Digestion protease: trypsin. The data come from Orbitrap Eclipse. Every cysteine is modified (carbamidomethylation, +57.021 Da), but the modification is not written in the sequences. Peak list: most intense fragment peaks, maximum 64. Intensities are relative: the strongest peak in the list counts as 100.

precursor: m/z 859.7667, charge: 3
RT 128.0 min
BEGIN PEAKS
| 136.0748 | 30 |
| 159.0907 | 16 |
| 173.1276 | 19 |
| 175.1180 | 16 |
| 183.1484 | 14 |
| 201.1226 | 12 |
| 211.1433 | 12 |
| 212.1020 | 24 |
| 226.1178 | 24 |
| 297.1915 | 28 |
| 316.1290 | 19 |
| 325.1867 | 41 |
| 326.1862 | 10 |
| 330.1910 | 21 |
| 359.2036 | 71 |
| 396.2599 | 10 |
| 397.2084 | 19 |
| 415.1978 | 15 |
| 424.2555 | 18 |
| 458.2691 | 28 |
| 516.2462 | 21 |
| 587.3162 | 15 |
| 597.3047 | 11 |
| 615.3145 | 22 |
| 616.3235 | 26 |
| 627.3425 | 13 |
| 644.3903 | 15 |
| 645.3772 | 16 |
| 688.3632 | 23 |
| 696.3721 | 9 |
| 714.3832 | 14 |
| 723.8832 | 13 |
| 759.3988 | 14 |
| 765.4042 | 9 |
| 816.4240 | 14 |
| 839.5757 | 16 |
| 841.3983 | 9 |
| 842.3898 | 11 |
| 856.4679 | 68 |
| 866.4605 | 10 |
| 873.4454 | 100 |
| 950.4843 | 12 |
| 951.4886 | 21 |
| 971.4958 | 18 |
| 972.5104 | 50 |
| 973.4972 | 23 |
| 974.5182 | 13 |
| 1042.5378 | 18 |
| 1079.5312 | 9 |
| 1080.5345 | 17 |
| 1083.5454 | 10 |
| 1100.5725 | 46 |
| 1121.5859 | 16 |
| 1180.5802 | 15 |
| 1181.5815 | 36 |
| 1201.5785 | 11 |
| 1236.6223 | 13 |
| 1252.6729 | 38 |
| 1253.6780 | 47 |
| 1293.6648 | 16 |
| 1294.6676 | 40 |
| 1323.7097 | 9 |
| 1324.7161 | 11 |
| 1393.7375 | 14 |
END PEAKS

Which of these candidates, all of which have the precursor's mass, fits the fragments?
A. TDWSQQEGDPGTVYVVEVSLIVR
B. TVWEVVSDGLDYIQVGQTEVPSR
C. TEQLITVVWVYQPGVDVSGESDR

Option: B; peptide: TVWEVVSDGLDYIQVGQTEVPSR. Totals of matched b and y ions: 1 for A, 14 for B and 1 for C.

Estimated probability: 99%
Peak labels: 136.0748 -> immonium Y | 159.0907 -> immonium W | 173.1276 -> a_2 | 175.1180 -> y_1 | 201.1226 -> b_2 | 316.1290 -> int WE | 359.2036 -> y_3 | 415.1978 -> int VWE | 458.2691 -> y_4 | 516.2462 -> b_4 | 587.3162 -> y_5 | 597.3047 -> b_5-H2O | 615.3145 -> b_5 | 688.3632 -> y_6 | 696.3721 -> b_6-H2O | 714.3832 -> b_6 | 816.4240 -> y_7 | 873.4454 -> y_8 | 972.5104 -> y_9 | 1083.5454 -> y_10-NH3 | 1100.5725 -> y_10 | 1180.5802 -> y_21-NH3²⁺ | 1201.5785 -> b_11
Another precursor seems to contribute: ATAITPGLESPTIAPLADPDWVAIR, 3+, precursor 859.13. Ions: 644.3903 -> y_5 | 856.4679 -> y_7 | 971.4958 -> y_8 | 1042.5378 -> y_9 | 1252.6729 -> b_13 | 1323.7097 -> b_14